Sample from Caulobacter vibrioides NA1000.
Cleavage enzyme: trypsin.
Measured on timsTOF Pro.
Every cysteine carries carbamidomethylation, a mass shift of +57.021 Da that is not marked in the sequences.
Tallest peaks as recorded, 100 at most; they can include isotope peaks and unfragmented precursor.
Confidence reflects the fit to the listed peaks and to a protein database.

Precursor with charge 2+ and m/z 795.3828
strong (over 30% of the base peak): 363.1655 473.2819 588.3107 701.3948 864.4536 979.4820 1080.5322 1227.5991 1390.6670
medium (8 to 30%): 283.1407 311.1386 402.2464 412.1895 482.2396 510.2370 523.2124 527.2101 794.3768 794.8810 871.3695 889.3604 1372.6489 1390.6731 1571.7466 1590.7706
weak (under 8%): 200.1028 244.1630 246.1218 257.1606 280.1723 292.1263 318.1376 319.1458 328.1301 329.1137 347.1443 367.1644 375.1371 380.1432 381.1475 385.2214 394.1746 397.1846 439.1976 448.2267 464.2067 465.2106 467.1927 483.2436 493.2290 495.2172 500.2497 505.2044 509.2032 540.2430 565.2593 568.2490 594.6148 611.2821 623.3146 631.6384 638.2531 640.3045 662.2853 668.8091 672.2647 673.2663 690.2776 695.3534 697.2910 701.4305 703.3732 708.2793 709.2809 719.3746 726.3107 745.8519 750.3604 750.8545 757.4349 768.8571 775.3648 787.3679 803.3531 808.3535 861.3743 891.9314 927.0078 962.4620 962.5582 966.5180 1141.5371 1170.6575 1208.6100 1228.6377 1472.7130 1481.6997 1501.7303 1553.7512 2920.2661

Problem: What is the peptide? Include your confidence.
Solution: AQYFTDYIDAQVR
Conf.: 0.99
Other possibilities: none close

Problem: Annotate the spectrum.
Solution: 200.1028: b2, 257.1606: y2-NH3, 311.1386: int YF, 363.1655: b3, 380.1432: int TDY, 385.2214: y3-NH3, 394.1746: int YFT-H2O, 402.2464: y3, 412.1895: int YFT, 439.1976: int QYF, 473.2819: y4, 482.2396: a4, 483.2436: a4 M+1, 493.2290: int TDYI, 510.2370: b4, 527.2101: int YFTD, 540.2430: int QYFT, 588.3107: y5, 611.2821: b5, 701.3948: y6, 726.3107: b6, 864.4536: y7, 871.3695: b7-H2O, 962.4620: y8-NH3, 979.4820: y8, 1080.5322: y9, 1227.5991: y10, 1372.6489: y11-H2O, 1390.6670: y11

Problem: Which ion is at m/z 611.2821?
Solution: m/z 611.2821 is labelled b5, which refers to the first 5 residues (AQYFT), charge 1+.

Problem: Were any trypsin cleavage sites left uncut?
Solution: None.

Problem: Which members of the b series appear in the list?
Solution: b2, b3, b4, b5 and b6.

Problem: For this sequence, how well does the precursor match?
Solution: Error -0.7 ppm vs. calculated m/z 795.3834.